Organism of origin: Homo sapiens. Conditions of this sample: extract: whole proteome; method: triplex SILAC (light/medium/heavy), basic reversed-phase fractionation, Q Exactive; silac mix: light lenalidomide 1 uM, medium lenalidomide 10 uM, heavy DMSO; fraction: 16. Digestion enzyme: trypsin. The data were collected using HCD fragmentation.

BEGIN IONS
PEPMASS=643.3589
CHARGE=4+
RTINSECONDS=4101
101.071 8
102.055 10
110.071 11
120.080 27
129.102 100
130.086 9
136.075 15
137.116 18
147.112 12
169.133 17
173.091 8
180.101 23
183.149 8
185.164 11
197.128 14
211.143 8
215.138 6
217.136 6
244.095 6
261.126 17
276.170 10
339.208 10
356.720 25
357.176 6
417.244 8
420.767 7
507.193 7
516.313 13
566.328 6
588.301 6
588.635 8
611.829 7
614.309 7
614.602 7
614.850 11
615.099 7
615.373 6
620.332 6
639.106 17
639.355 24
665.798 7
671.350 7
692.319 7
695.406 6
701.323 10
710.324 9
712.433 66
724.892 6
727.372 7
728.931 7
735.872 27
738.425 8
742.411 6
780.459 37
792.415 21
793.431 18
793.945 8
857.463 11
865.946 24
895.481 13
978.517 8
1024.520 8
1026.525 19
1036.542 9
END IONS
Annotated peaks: 147.112: y1+; 417.244: y4+; 516.313: y5+; 615.373: y6+; 712.433: y7+; 356.720: y7++; 420.767: y8++; 728.931: y13++; 614.602: y21++++; 857.463: b7+; 671.350: b11++; 735.872: b12++; 792.415: b13++; 865.946: b14++; 620.332: b15+++; 978.517: b16++; 742.411: b19+++; 129.102: y1-H2O+; 130.086: y1-NH3+; 639.106: precursor-NH3++++; 357.176: internal-ELN; 566.328: internal-PVVAAQ; 101.071: Q immonium; 102.055: E immonium; 120.080: F immonium; 614.850: y21++++ iso1; 615.099: y21++++ iso2; 639.355: precursor-NH3++++ iso1
Peptide: DDKKKELQELNELFKPVVAAQK (almost certain)
Chemical formula: C115H192N30O36 | Calculated mass: 2569.4116 Da | Precursor error: -2.0 ppm | Intensity explained: 55% | Backbone bonds with an ion: 13 of 21 | From protein: Zinc finger CCCH domain-containing protein 15 (ZC3H15, Q8WU90) | Protein's organism: Homo sapiens | Observed mass: 2569.406 Da | Order not shown by the fragments: D2-L7, Q8-E9, L10-N11, A20-Q21